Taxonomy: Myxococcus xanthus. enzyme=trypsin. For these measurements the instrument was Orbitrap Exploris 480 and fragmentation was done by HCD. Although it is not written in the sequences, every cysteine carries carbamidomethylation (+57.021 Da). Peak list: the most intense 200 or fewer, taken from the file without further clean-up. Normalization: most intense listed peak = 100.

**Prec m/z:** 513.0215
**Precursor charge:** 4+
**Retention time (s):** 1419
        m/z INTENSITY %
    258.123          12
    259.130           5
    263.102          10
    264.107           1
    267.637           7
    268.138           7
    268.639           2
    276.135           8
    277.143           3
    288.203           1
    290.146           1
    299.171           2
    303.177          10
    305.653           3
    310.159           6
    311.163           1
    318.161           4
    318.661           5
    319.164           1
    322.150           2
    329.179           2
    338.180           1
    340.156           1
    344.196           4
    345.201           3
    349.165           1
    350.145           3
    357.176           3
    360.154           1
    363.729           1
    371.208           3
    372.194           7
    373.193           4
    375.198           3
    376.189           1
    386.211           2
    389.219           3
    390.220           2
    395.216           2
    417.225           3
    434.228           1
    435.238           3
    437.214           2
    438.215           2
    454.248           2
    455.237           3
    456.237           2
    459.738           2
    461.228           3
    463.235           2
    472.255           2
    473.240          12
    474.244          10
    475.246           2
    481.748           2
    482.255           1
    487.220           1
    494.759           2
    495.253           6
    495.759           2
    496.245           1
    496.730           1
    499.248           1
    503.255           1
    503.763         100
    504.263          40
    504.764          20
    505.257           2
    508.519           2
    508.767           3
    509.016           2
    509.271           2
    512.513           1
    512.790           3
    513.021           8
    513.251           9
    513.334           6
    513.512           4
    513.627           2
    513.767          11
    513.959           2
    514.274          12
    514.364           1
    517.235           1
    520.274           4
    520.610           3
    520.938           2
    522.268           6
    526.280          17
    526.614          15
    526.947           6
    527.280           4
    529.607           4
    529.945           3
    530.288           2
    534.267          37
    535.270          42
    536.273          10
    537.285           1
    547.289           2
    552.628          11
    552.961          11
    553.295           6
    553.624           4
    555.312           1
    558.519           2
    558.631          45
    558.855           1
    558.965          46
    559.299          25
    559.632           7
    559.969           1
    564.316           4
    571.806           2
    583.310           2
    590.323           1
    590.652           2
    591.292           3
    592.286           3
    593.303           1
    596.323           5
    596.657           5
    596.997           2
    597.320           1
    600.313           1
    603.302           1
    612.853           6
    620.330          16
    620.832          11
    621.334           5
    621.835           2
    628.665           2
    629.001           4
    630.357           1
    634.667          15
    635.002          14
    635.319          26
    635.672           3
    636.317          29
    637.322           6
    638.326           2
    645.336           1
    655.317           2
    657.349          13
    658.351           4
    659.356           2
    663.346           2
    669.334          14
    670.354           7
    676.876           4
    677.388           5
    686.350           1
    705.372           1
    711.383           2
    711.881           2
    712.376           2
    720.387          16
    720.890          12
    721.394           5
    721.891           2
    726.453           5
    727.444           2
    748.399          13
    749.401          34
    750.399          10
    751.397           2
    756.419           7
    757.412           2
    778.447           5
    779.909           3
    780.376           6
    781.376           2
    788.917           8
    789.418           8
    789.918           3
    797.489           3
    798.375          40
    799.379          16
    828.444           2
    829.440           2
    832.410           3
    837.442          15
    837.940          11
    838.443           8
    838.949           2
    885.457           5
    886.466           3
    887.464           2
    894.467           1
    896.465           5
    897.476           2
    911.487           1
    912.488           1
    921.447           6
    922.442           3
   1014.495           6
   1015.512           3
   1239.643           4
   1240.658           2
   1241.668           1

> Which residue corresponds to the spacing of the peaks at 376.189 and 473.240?
Taking the difference yields 97.051, in agreement with proline (P), residue mass 97.053.

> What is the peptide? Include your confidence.
- FDIPHSLPKEEVK(+226.08)QR | 0.90

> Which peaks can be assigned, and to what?
m/z 558.965: y12^3 13C
m/z 558.631: y12^3
m/z 559.299: y12^3 13C2
m/z 526.280: y11^3
m/z 620.330: y8^2
m/z 720.387: y10^2
m/z 526.614: y11^3 13C
m/z 634.667: y14^3
m/z 837.442: y12^2
m/z 635.002: y14^3 13C
m/z 657.349: y3
m/z 473.240: b4
m/z 720.890: y10^2 13C
m/z 620.832: y8^2 13C
m/z 837.940: y12^2 13C
m/z 263.102: b2
m/z 303.177: y2
m/z 513.021: precursor^4
m/z 788.917: y11^2
m/z 789.418: y11^2 13C
m/z 838.443: y12^2 13C2
m/z 559.632: y12^3 13C3
m/z 756.419: y4
m/z 526.947: y11^3 13C2
m/z 1014.495: y6
m/z 621.334: y8^2 13C2
m/z 885.457: y5
m/z 596.657: y13^3 13C
m/z 721.394: y10^2 13C2
m/z 596.323: y13^3
m/z 658.351: y3 13C
m/z 676.876: y9^2
m/z 1239.643: y8
m/z 527.280: y11^3 13C3
m/z 592.286: b5-18
m/z 435.238: internal IPHS
m/z 789.918: y11^2 13C2
m/z 305.653: b5^2
m/z 886.466: y5 13C
m/z 508.767: precursor-17^4
m/z 779.909: y11-18^2
m/z 329.179: y3^2
m/z 596.997: y13^3 13C2
m/z 838.949: y12^2 13C3
m/z 509.016: precursor-17^4 13C
m/z 509.271: precursor-17^4 13C2
m/z 621.835: y8^2 13C3
m/z 828.444: y12-18^2
m/z 721.891: y10^2 13C3
m/z 583.310: internal PKEEV
m/z 711.383: y10-18^2
m/z 711.881: y10-18^2 13C
m/z 659.356: y3 13C2
m/z 322.150: internal PHS
m/z 508.519: precursor-18^4
m/z 571.806: y7^2
m/z 887.464: y5 13C2
m/z 349.165: b6^2
m/z 264.107: b2 13C
m/z 376.189: b3
m/z 434.228: y5-18^2
m/z 338.180: internal HSL
m/z 499.248: y6-17^2

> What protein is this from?
Polyhydroxyalkanoic acid system protein (BHS09_20360, A0AA46SHC4), residues 6 to 20; it is shared, with other genes numbering 1.

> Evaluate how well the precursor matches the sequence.
The theoretical value, m/z 513.0201, yields a relative error of +2.7 ppm.

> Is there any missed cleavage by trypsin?
1: after K9.